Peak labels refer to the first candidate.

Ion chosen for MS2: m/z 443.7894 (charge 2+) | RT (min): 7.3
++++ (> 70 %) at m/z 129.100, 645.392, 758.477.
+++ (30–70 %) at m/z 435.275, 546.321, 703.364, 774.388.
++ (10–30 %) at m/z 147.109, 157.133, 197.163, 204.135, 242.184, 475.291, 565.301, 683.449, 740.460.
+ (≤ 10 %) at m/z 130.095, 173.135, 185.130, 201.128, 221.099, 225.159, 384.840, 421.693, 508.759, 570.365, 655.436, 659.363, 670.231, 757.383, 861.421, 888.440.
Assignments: 204.135: y2; 475.291: y5; 546.321: y6; 645.392: y7; 758.477: y8; 242.184: b2; 570.365: b6; 683.449: b7; 740.460: b8; 225.159: b2-NH3; 435.275: p-NH3++
Best match: KLVAGTIGK (prob. 0.99)
Molecular formula: C40H75N11O11
Calculated monoisotopic mass: 885.5648 Da
Share of listed intensity explained: 55%
Precursor neutral mass: 885.564 Da

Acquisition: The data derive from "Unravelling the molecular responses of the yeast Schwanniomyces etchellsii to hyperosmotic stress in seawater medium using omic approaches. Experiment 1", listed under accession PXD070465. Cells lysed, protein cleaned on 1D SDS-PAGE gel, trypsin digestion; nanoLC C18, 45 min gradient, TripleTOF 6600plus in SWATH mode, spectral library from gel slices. Recorded for this sample: organism: Schwanniomyces etchellsii; strain: CECT 11406; material: yeast cells. enzyme=trypsin. Instrument for these spectra: TripleTOF 6600+.